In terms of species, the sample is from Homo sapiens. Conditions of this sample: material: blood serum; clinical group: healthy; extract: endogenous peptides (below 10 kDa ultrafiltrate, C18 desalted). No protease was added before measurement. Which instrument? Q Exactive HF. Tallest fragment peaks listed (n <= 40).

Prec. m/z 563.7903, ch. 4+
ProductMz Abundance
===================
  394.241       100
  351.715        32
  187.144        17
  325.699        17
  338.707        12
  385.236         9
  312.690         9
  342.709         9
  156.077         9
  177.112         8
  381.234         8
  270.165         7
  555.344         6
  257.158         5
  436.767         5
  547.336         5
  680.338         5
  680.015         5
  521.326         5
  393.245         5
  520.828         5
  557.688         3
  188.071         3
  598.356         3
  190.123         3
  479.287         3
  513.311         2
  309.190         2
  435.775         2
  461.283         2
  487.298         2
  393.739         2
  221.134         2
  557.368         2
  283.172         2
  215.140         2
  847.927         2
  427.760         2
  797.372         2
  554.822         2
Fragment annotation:
m/z 156.077: y1
m/z 797.372: y7
m/z 847.927: y15^2
m/z 680.015: y18^3
m/z 215.140: b2
m/z 187.144: a2
Candidate sequences:
* TIDDLEEKLAQAKEENVGLH	60%
* another sequence or form	40%